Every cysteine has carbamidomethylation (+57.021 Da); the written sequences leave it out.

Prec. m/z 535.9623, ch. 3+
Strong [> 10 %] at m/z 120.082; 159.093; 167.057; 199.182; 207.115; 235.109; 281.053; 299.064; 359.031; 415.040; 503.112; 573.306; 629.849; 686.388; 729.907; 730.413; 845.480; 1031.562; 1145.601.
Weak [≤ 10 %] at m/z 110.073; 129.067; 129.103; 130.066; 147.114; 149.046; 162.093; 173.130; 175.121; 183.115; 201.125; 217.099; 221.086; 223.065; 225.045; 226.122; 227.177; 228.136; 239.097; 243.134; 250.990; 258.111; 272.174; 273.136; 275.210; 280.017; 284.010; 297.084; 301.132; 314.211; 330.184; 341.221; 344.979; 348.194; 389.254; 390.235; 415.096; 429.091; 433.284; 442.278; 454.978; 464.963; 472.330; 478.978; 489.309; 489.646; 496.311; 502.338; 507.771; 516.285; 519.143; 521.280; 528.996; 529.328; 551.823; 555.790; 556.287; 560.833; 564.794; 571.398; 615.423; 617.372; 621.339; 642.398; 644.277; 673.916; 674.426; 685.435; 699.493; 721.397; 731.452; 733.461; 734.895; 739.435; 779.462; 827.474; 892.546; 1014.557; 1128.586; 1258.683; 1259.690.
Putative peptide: FSLINWDDLINKK
Posterior probability: 99%
PTMs: none | Molecular formula: C75H116N18O21 | Error: +5.5 ppm | Backbone bonds with an ion: 11 of 12 | From protein: Serine/threonine-protein kinase Sgk1 (SGK1, O00141) | Location: 355-367 | Protein's organism: Homo sapiens | Precursor neutral mass: 1604.865 Da | Order not shown by the fragments: none
Labelled peaks:
120.082	imm. F
207.115	a(2)+
573.306	y(9)++
730.413	y(12)++ 13C
1145.601	y(9)+
629.849	y(10)++
729.907	y(12)++
845.480	y(7)+
686.388	y(11)++
1031.562	y(8)+
235.109	b(2)+
199.182	LI-CO internal
159.093	imm. W
201.125	SL internal
389.254	y(3)+
330.184	b(3)-H2O+
173.130	SL-CO internal
502.338	y(4)+
129.103	y(1)-H2O+
615.423	y(5)+
228.136	IN internal
1128.586	y(9)-NH3+
227.177	LI internal
516.285	y(8)++
273.136	NW-CO internal
564.794	y(9)-NH3++
341.221	LIN internal
721.397	y(12)-NH3++
314.211	SLI internal
301.132	NW internal
217.099	b(2)-H2O+
348.194	b(3)+
147.114	y(1)+
621.339	y(10)-NH3++
275.210	y(2)+
507.771	y(8)-NH3++
1258.683	y(10)+
827.474	y(7)-H2O+
183.115	SL-H2O internal

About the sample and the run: The sample is from Homo sapiens. Fragmented using HCD.